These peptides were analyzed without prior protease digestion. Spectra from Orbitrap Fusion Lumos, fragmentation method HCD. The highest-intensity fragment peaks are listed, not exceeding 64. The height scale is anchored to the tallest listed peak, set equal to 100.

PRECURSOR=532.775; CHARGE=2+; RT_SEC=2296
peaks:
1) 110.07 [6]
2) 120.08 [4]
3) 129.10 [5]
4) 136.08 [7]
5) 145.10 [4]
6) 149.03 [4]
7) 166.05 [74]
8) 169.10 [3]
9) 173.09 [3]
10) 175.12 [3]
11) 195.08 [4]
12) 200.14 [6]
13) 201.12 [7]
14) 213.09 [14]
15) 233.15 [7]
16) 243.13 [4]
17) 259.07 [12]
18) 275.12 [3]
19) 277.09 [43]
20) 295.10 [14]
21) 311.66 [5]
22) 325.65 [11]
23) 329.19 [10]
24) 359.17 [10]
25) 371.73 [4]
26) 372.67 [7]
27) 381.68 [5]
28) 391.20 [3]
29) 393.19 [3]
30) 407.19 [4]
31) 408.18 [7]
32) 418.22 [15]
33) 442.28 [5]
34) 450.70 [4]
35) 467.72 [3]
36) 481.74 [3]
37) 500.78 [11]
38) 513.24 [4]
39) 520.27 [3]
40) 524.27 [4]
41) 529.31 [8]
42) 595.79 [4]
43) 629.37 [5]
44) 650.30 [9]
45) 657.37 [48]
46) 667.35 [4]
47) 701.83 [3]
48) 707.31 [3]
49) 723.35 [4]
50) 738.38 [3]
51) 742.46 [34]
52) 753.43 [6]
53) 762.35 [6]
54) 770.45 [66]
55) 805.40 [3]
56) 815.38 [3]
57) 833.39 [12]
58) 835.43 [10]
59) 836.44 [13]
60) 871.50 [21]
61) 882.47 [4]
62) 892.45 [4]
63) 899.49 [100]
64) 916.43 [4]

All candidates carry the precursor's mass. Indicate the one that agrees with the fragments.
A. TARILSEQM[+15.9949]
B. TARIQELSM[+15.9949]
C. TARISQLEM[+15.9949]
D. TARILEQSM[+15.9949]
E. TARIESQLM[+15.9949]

C
Matching the b and y ions to the spectrum gives 6 for A, 6 for B, 11 for C, 6 for D and 6 for E.

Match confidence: very high, 99%
Peak annotations: a2 = 145.10 | y1 = 166.05 | b2 = 173.09 | internal IS = 201.12 | internal LE = 243.13 | y2-H2O = 277.09 | y2 = 295.10 | b3 = 329.19 | y3 = 408.18 | b4 = 442.28 | p-CH4SO++ = 500.78 | b5 = 529.31 | a6 = 629.37 | b6 = 657.37 | a7 = 742.46 | b7-NH3 = 753.43 | b7 = 770.45 | a8 = 871.50 | b8-NH3 = 882.47 | y7 = 892.45 | b8 = 899.49